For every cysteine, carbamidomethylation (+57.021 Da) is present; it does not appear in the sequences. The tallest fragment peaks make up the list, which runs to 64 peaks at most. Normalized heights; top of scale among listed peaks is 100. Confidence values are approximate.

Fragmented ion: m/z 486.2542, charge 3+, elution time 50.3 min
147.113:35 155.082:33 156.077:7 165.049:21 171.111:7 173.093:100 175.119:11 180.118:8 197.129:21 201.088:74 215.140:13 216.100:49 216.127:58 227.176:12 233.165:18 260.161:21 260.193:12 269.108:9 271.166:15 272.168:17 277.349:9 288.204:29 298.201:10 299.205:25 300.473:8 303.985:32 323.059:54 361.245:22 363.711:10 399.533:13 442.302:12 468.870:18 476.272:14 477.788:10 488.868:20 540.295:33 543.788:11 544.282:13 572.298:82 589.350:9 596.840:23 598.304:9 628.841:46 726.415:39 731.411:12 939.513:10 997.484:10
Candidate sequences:
#1 AEIGM[Oxidation]NVHLDTLK | very strong, 99%
Modifications: oxidation on M5; Calculated monoisotopic mass: 1455.7392 Da; Error: +1.1 ppm; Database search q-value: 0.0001; Source protein: Cyclic nucleotide-gated channel subunit alpha 1a (cnga1a, B8JHY6); Location: 437-449; Taxon: Danio rerio; Measured neutral mass: 1455.741 Da
Peak identities:
- y1, 147.113
- a2, 173.093
- internal TL-H2O, 197.129
- b2, 201.088
- internal TL, 215.140
- y2, 260.193
- y3, 361.245
- y6^2, 363.711
- y4, 476.272
- y10-CH4SO^2, 540.295
- y9^2, 543.788
- y10^2, 572.298
- y5, 589.350
- y11-CH4SO^2, 596.840
- y11^2, 628.841
- y6, 726.415
- y8, 939.513

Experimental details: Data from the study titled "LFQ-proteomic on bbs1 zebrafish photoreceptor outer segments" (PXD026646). Taxon: Danio rerio. Sample details: material: photoreceptor outer segments (retina); genotype: bbs1 knockout; time: adult, 5 months; extract: sucrose gradient enriched outer segments. Digestion was done with trypsin. MS2 spectra: HCD, acquired on Q Exactive HF.